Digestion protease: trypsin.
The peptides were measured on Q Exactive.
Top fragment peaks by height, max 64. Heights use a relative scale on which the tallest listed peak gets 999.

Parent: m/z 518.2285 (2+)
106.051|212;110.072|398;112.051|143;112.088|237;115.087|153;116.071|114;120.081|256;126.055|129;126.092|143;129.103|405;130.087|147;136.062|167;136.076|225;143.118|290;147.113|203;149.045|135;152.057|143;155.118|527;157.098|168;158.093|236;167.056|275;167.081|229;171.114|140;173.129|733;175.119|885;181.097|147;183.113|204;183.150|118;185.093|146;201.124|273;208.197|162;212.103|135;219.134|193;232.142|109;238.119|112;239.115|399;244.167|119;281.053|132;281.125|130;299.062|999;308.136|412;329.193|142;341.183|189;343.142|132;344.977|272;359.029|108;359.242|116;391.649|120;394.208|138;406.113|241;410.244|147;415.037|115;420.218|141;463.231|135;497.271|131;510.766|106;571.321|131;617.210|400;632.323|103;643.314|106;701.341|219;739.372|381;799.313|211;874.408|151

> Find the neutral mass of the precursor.
1034.442 Da, from (m/z − 1.00728) × 2.

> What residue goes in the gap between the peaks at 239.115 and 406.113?
Subtraction gives 166.998, which matches the residue mass of serine (S) with phosphorylation (166.998).

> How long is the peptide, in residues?
A total of 9 residues.

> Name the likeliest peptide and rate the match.
THS(ph)PNISIS (0.99)

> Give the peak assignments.
106.05 y1
110.07 imm(H)
201.12 y2-H2O
219.13 y2
239.12 b2
308.14 b3-H3PO4
406.11 b3
617.21 b5
632.32 b6-H3PO4
799.31 b7-H2O